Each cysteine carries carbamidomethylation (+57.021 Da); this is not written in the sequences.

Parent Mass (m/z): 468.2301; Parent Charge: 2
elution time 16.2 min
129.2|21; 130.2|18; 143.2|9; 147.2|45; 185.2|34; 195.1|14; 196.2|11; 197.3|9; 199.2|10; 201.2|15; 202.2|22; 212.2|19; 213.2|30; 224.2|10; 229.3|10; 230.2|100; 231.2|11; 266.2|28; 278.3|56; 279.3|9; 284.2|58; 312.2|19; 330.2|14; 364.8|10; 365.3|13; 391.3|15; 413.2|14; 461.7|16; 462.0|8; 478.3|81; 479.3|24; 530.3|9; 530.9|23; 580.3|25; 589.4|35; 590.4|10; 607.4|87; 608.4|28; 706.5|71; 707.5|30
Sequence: DNVESLMK (confidence 0.99)
PTMs: none; Elemental formula: C38H66N10O15S; Precursor error: +2.8 ppm; Share of listed intensity explained: 60%; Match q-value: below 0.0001; From protein: Geranylgeranyl reductase (Nmar_1514, A9A4V6); Measured neutral mass: 934.446 Da; Order not fixed by the main ion series: D1-N2
Peaks accounted for: y1-H2O 129.2, y1 147.2, a2 202.2, b2-H2O 212.2, b2-NH3 213.2, b2 230.2, y2 278.3, b3-NH3 312.2, y3 391.3, y4 478.3, y4 M+1 479.3, y5 607.4, y5 M+1 608.4, y6 706.5, y6 M+1 707.5

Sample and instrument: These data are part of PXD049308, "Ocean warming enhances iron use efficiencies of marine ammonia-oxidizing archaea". Organism of origin: Nitrosopumilus maritimus SCM1. Sample conditions: strain: SCM1; material: whole cells; medium: trace metal clean medium with 1 mM ammonia. Enzymatic digestion was performed using trypsin. The data come from Orbitrap Fusion. Expect fragment mass errors of up to 0.5 m/z.